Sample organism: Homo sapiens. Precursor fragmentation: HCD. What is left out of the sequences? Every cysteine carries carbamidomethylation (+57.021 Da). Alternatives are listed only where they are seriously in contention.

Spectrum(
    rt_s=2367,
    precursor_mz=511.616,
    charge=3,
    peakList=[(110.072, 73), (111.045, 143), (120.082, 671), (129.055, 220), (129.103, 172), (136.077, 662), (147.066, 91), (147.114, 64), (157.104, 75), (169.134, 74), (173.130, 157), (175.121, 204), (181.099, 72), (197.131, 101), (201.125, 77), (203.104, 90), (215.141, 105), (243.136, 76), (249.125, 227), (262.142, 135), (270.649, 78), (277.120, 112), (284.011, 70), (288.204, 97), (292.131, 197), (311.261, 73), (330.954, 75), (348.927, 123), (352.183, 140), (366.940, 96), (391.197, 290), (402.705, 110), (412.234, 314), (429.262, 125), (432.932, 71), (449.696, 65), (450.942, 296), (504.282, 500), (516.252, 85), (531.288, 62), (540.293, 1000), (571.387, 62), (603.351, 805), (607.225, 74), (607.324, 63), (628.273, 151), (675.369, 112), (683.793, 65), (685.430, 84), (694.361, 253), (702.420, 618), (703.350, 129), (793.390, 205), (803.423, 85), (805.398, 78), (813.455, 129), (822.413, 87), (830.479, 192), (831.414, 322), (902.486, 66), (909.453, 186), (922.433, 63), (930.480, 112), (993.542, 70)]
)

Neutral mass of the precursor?
Multiplying (m/z − 1.00728) by 3 gives a neutral mass of 1531.826 Da.

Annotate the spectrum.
[(136.08, "Imm-Y"), (173.13, "int. LS-CO"), (175.12, "y1"), (201.13, "int. LS"), (270.65, "b5++"), (292.13, "int. QY"), (352.18, "b6++"), (391.20, "y3"), (412.23, "b4"), (504.28, "y4"), (540.29, "b5"), (603.35, "y5"), (702.42, "y6"), (803.42, "a7"), (813.46, "y7-NH3"), (830.48, "y7"), (831.41, "b7"), (902.49, "a8"), (930.48, "b8"), (993.54, "y8")]

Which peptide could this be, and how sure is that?
RSPAQYQVVLSER
Confidence: 0.99

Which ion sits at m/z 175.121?
At m/z 175.121 the ion is y1, which denotes the last residue (R), charge 1+.

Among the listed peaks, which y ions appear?
y1, y3, y4, y5, y6, y7 and y8.

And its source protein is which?
Nicotinate phosphoribosyltransferase (NAPRT, Q6XQN6), residues 512 to 524.

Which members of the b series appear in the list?
b4, b5, b6, b7 and b8.